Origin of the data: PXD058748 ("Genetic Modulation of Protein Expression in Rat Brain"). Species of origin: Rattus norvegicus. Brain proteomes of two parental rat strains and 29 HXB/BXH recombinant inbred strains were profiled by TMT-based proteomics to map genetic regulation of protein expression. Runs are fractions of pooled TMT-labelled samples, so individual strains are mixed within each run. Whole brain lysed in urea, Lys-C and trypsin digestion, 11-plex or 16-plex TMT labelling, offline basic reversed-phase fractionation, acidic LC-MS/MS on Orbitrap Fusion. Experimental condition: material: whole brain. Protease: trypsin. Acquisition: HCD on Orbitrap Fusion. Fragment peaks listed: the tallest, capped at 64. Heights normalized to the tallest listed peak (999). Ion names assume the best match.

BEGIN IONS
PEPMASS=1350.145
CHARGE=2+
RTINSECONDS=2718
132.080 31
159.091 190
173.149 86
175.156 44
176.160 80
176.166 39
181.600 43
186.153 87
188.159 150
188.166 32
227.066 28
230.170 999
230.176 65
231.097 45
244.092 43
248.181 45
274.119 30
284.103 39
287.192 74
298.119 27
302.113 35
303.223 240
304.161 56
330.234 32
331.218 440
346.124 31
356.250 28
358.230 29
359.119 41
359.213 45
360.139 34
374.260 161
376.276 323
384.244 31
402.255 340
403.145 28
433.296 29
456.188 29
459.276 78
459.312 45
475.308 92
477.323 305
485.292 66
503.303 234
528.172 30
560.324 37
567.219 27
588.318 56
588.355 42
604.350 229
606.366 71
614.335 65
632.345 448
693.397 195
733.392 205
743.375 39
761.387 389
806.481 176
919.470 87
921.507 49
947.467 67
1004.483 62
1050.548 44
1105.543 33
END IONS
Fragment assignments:
* 230.170 = intact tag
* 632.345 = b4
* 331.218 = b1
* 761.387 = b5
* 402.255 = b2
* 376.276 = y1
* 477.323 = y2
* 303.223 = a1
* 503.303 = b3
* 604.350 = a4
* 733.392 = a5
* 693.397 = y4
* 159.091 = imm(W)
* 806.481 = y5
* 374.260 = a2
* 475.308 = a3
* 919.470 = a6
* 606.366 = y3
* 947.467 = b6
* 485.292 = b3-H2O
* 614.335 = b4-H2O
* 1004.483 = b7
* 921.507 = y6
* 231.097 = internal-TE
* 459.312 = y2-H2O
* 1050.548 = y7
* 244.092 = internal-NE
* 588.355 = y3-H2O
* 359.119 = internal-NED
* 743.375 = b5-H2O
* 302.113 = internal-DW
* 360.139 = internal-TEE
* 1105.543 = b8
* 346.124 = internal-TED
* 384.244 = b2-H2O
* 274.119 = internal-DW-CO
* 403.145 = internal-GTED
Likeliest peptide: (+229.16)-TATEEWGTEDWNEDLSETK(+229.16)
ID confidence: almost certain
Modifications: a TMT 6/10/11-plex tag on the N-terminus and a TMT 6/10/11-plex tag on K19
Calculated monoisotopic mass: 2698.2652 Da
Intensity explained: 82%
Cleavages seen: 15 of 18
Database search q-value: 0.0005
Taxon: Rattus norvegicus